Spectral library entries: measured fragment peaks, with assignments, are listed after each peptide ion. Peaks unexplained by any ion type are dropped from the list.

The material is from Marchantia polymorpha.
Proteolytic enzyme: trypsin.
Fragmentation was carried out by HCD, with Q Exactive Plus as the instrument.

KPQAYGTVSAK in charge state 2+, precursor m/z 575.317
101.072 (6%) imm. Q, 101.108 (12%) a1, 129.102 (90%) y1-H2O,
130.086 (29%) y1-NH3, 147.113 (58%) y1, 198.125 (7%) int. PQ-CO,
200.139 (6%) y2-H2O, 209.128 (10%) b2-NH3, 218.150 (34%) y2,
226.119 (23%) int. PQ, 226.154 (29%) b2, 297.156 (16%) int. PQA,
305.181 (37%) y3, 336.203 (12%) b3-H2O, 354.215 (8%) b3,
404.249 (8%) y4, 425.250 (8%) b4, 453.736 (7%) y9-H2O^2,
502.757 (8%) y10-NH3^2, 511.268 (100%) y10^2, 562.318 (16%) y6,
566.314 (56%) precursor-H2O^2, 566.806 (54%) precursor-NH3^2, 725.382 (27%) y7,
746.376 (15%) b7, 796.418 (45%) y8, 845.447 (20%) b8,
907.447 (18%) y9-NH3, 914.467 (6%) b9-H2O, 924.470 (26%) y9,
932.479 (13%) b9, 985.501 (9%) b10-H2O, 1003.521 (24%) b10,
1021.529 (83%) y10
Probability correct: 0.99